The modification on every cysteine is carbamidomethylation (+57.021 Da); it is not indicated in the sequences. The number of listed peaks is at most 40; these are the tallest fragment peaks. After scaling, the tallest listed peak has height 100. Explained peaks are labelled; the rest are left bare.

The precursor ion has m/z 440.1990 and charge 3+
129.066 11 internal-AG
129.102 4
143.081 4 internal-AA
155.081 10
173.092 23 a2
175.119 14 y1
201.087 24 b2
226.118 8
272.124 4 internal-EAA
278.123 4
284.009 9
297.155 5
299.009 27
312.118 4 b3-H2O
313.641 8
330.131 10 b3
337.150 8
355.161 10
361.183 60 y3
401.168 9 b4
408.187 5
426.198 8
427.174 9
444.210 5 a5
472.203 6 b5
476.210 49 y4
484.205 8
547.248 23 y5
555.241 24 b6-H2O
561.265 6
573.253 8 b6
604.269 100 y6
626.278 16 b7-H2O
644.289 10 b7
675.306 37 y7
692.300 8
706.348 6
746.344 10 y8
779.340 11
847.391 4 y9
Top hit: AEEAATAAGADGER
Match confidence: 99%
Other possibilities: none
Formula: C51H83N17O24
Theoretical neutral mass: 1317.5797 Da
Mass error: -3.4 ppm
Intensity explained: 75%
Bond coverage: 11 of 13
Source protein: Dystrophia myotonica WD repeat-containing protein (DMWD, Q09019)
Position in protein: 383-396
Order not shown by the fragments: A1-E2, G12-E13

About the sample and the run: Source organism: Homo sapiens. Digestion of the proteins employed trypsin. Fragmentation was carried out by HCD.